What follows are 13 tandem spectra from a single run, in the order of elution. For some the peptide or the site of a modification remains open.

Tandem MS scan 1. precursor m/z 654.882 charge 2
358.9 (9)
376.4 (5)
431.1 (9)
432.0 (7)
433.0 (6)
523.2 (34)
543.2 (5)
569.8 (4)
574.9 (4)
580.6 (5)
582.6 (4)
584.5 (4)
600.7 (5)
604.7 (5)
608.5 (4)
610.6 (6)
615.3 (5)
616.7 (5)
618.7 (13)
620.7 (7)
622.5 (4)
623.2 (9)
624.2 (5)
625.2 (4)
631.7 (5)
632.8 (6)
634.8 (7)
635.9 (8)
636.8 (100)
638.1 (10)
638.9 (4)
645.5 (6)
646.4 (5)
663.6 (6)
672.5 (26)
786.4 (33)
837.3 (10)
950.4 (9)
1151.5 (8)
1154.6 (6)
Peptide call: unidentified

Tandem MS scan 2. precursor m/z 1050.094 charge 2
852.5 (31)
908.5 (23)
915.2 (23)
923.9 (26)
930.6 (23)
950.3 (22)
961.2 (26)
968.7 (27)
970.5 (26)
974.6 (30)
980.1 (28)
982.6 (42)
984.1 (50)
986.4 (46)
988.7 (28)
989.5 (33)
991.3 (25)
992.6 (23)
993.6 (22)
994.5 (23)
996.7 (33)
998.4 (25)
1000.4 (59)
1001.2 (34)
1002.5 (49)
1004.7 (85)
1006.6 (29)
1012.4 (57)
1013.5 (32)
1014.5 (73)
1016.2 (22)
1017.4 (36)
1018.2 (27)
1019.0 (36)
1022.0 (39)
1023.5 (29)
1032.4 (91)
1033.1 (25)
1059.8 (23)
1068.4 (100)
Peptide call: unidentified

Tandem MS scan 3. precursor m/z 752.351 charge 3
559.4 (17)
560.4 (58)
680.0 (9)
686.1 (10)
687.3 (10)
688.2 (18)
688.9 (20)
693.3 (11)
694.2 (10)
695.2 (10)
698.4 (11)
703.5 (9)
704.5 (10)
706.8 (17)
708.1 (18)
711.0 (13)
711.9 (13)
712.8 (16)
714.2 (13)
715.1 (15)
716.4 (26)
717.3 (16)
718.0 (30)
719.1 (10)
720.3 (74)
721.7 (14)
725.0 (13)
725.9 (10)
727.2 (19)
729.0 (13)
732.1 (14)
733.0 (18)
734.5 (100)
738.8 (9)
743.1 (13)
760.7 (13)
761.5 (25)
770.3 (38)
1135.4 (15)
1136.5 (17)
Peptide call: not identified

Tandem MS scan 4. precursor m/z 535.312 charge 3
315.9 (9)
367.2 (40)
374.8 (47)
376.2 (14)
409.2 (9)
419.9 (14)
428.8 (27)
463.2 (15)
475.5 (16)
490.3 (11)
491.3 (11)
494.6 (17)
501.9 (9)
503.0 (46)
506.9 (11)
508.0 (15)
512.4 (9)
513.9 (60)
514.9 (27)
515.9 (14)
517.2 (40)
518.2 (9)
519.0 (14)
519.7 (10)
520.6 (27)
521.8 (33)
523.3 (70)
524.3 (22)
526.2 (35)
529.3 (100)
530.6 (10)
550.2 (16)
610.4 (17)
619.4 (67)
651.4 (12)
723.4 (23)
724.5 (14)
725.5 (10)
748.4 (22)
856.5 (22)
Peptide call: [TMT6plex]-HPPPPTPTSSK[TMT6plex] (85%)
Fragment matches:
367.2	b1
374.8	y5++
376.2	y1
419.9	b6-H2O++
428.8	b6++
463.2	y2
529.3	precursor-H2O+++
550.2	y3
619.4	y10++
651.4	y4
748.4	y5
856.5	b6

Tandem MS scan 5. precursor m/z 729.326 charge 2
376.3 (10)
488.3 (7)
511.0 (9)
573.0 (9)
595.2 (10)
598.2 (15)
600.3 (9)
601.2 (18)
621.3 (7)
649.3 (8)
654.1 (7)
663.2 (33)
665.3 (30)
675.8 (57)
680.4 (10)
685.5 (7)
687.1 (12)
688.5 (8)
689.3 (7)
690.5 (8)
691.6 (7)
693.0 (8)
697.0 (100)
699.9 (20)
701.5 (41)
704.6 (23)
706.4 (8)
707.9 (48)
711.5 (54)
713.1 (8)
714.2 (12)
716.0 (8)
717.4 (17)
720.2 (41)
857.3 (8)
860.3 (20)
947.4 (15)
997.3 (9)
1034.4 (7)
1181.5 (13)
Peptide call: unknown

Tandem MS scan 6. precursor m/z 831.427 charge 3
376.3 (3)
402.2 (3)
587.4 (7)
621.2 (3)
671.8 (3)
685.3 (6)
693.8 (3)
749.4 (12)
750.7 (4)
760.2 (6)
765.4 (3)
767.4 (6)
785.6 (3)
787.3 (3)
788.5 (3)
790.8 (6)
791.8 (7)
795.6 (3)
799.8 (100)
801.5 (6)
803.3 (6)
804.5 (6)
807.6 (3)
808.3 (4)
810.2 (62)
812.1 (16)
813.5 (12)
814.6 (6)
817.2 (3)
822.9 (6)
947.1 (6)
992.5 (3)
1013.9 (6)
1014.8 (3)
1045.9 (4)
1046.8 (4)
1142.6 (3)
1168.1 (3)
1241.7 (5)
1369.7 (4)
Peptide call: [TMT6plex]-NWTERPENLMDQIHPNLR (55%)
Fragment matches:
402.2	y3
685.3	b9++
749.4	y6
799.8	b11-H2O++ or b11-NH3++
808.3	b11++
992.5	y8
1045.9	b15++
1142.6	b7
1369.7	b9

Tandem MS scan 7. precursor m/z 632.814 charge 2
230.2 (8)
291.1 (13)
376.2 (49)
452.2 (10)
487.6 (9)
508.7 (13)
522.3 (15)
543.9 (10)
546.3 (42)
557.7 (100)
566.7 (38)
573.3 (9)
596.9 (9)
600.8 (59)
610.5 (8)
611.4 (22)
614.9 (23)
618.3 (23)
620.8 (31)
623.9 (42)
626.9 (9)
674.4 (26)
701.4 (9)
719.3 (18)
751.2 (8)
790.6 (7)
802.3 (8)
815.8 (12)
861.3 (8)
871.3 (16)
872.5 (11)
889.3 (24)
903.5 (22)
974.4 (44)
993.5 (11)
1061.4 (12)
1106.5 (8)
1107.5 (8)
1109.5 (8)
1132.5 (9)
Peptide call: not identified

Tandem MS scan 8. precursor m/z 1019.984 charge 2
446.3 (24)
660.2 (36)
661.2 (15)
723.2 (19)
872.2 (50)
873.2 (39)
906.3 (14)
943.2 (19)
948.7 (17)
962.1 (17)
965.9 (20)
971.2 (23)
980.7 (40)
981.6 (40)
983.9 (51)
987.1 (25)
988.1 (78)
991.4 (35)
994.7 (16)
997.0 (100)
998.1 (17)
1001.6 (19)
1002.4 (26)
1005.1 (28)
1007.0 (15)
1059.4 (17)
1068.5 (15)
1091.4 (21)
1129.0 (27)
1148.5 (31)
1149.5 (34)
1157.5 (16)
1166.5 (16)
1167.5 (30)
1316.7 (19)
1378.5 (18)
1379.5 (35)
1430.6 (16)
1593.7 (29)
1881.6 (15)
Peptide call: not identified

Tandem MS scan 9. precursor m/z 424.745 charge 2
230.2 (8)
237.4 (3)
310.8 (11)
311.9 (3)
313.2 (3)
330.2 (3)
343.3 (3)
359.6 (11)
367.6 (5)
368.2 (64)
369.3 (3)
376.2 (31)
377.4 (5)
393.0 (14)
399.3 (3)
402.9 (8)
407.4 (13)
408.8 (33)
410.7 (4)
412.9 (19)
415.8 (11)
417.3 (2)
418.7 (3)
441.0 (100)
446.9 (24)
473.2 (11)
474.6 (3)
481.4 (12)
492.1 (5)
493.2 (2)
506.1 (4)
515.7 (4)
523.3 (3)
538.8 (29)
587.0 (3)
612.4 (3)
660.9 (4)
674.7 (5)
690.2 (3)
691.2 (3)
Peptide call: not identified

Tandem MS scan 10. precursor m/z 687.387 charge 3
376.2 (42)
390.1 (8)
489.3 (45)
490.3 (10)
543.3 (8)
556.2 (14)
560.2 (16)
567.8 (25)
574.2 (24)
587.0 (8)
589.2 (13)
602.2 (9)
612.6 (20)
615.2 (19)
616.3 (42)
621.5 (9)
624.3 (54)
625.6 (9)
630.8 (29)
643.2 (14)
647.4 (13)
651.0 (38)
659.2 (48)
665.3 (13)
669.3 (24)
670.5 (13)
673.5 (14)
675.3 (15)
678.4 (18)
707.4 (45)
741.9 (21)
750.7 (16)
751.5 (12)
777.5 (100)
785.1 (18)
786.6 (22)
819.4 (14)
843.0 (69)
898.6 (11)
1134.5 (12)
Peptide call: [TMT6plex]-EYTGAPYFAAISALK[TMT6plex] (90%)
Fragment matches:
376.2	y1
489.3	y2
490.3	y2 M+1
543.3	y3-NH3
560.2	y3
615.2	b9++
647.4	y4
651.0	b10++
707.4	b11++
741.9	b12-H2O++
777.5	b13-H2O++
786.6	b13++
843.0	b14++

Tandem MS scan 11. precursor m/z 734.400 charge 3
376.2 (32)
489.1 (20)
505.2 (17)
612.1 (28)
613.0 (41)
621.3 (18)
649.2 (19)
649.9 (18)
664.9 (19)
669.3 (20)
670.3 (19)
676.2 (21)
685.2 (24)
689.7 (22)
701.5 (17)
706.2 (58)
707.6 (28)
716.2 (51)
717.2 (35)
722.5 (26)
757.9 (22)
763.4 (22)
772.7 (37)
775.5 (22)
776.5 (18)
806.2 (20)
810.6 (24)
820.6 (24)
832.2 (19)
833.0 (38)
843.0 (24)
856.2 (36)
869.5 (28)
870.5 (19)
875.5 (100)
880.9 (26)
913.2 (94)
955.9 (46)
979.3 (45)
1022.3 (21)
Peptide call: no confident match

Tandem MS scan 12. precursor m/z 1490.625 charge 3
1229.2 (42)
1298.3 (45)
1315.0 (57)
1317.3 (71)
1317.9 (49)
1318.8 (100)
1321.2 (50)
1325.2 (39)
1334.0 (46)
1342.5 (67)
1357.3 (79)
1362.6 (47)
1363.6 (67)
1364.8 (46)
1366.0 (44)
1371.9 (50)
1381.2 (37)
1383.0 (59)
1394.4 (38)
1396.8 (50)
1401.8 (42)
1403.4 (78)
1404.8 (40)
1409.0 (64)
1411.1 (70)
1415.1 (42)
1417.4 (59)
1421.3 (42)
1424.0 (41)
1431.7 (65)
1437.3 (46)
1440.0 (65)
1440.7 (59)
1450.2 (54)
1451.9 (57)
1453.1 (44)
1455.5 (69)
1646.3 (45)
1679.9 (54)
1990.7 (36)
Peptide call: none found

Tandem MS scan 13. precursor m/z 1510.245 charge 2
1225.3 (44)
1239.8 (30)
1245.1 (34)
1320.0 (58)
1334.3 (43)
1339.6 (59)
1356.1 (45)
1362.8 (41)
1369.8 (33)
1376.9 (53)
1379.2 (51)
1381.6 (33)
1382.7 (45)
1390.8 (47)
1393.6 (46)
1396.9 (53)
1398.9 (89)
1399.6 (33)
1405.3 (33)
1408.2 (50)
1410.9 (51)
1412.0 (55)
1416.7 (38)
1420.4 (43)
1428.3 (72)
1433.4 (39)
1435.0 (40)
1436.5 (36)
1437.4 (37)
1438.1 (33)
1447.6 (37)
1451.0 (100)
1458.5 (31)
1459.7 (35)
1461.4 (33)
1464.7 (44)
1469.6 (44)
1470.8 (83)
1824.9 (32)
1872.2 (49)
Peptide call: not identified

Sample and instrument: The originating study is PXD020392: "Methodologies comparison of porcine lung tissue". The sample comes from Sus scrofa domesticus. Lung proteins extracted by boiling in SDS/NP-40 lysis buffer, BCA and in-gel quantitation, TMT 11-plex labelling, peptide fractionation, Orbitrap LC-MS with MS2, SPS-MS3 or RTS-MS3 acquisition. Conditions of this sample: material: lung tissue; tmt mix: control and hydrogen sulfide inhalation lung samples; fraction: fraction 4. Proteins were proteolysed with trypsin. Tandem mass spectra were obtained on Orbitrap Fusion Lumos by means of CID fragmentation. Fragment masses are of low resolution, good to about 0.5 m/z.